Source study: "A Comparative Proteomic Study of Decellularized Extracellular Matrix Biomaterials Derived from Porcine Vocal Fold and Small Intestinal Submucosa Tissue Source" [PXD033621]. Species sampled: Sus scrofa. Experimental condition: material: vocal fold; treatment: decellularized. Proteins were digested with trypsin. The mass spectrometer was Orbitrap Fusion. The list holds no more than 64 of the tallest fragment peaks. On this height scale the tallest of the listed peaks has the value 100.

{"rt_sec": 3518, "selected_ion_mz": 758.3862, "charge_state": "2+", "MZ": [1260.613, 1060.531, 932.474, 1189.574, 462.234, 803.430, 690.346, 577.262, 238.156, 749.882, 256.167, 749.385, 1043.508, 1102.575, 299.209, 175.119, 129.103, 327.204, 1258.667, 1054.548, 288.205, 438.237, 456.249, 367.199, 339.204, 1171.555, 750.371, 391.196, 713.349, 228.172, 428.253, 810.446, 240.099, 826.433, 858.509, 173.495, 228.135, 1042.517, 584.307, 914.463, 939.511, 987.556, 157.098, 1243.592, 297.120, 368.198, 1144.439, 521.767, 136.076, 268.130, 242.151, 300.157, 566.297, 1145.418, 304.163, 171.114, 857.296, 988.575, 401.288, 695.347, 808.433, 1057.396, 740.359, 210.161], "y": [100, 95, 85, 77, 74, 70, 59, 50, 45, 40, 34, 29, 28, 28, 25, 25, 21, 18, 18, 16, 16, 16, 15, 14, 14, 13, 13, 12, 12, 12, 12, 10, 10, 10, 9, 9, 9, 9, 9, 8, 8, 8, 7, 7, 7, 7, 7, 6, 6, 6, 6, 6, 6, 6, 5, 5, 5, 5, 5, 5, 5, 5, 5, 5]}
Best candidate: (fo)-KVAEQELLDASER
Chance of being right: 85%
Formula: C63H106N18O25
Share of listed intensity explained: 82%
Order not shown by the fragments: none
Peak annotations: a(1) = 129.103 | b(1) = 157.098 | int. VA = 171.114 | y(1) = 175.119 | a(2) = 228.172 | b(2)-H2O = 238.156 | b(2) = 256.167 | a(3) = 299.209 | int. VAE = 300.157 | y(2) = 304.163 | b(3) = 327.204 | y(3) = 391.196 | a(4) = 428.253 | b(4)-H2O = 438.237 | b(4) = 456.249 | y(4) = 462.234 | y(9)-H2O²⁺ = 521.767 | b(5)-H2O = 566.297 | y(5) = 577.262 | b(5) = 584.307 | y(6) = 690.346 | b(6) = 713.349 | precursor-H2O²⁺ = 749.385 | precursor-NH3²⁺ = 749.882 | y(7) = 803.430 | b(7) = 826.433 | y(8)-H2O = 914.463 | y(8) = 932.474 | b(8) = 939.511 | y(9)-H2O = 1042.517 | y(9)-NH3 = 1043.508 | b(9) = 1054.548 | y(9) = 1060.531 | y(10)-H2O = 1171.555 | y(10) = 1189.574 | y(11)-NH3 = 1243.592 | y(11) = 1260.613